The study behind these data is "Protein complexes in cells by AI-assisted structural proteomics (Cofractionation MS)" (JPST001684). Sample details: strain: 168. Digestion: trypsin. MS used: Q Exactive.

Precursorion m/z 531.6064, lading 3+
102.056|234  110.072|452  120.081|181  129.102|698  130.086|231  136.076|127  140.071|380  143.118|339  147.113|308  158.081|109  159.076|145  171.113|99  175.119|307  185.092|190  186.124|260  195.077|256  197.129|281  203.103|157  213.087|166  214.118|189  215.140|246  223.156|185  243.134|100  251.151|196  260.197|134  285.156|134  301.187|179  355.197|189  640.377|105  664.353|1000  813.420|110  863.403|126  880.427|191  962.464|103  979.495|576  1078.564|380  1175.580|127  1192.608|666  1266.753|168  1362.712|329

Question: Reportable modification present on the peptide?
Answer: None.

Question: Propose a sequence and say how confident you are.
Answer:
- ETGLNVVTDGEFRR - 0.99

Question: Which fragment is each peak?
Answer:
mz,ion
102.056,a1
120.081,immonium F
143.118,int. GL-CO
159.076,int. TG
171.113,int. GL
175.119,y1
186.124,int. NV-CO
203.103,a2
213.087,b2-H2O
214.118,int. NV
285.156,int. GLN
664.353,y5
863.403,y7-NH3
880.427,y7
962.464,y8-NH3
979.495,y8
1078.564,y9
1175.580,y10-NH3
1192.608,y10
1362.712,y12

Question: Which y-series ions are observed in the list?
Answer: y1, y5, y7, y8, y9, y10 and y12.

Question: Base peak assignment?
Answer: m/z: 664.353 | Ion: y5 | Description: the last 5 residues (GEFRR), charge 1+